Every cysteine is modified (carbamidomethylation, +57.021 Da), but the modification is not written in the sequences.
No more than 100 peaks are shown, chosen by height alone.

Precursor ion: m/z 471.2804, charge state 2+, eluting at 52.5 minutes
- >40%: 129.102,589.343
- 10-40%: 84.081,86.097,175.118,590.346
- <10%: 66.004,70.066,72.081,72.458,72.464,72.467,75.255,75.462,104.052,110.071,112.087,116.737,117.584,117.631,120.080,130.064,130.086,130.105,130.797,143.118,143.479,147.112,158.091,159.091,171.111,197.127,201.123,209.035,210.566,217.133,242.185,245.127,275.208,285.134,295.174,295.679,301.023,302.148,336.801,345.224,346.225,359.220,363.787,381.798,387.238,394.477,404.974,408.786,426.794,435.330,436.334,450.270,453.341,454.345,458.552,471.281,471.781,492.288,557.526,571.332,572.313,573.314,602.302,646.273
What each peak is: y(1) at 175.118, y(3) at 345.224, y(4) at 492.288, y(5) at 589.343, y(5)++ at 295.174, y(6)++ at 359.220, b(4) at 450.270, y(1)-NH3 at 158.091, y(5)-NH3 at 572.313, a(2) at 197.127, precursor++ at 471.281, internal-PFG at 302.148, Imm-P at 70.066, Imm-K-NH3 at 84.081, Imm-L/I at 86.097, Imm-R-NH3 at 112.087, Imm-F at 120.080, y(5)++ isotope at 295.679, precursor++ isotope at 471.781, y(5)-NH3 isotope at 573.314, y(5) isotope at 590.346
Best match: (pyro)-QLKPFGIR
Conf.: 99%
Molecular formula: C45H72N12O10
Theoretical neutral mass: 940.5494 Da
Mass error: -3.4 ppm
Bonds covered: 5 of 7
Protein match: Recombination protein RecR (recR, A0A0K2G6P5)
Location: 161-168
Species: Nitrospira moscoviensis
Measured neutral mass: 940.546 Da
Stretches of unproven order: Q1-L2, G6-I7

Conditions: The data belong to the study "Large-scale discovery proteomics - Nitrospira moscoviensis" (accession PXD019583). Source species: Nitrospira moscoviensis. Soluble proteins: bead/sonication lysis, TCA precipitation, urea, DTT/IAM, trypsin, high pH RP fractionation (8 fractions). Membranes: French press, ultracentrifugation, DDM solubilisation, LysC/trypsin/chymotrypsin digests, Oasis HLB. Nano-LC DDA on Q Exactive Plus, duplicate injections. Recorded for this sample: run type: fraction series; strain: M-1; genome: NZ_CP011801.1; material: cells; medium: NOB mineral salts medium with nitrite; setting: membrane bioreactor, steady state; extract: soluble protein fraction, high pH reversed-phase fractionated; fraction: high pH fraction 7. Digestion: trypsin.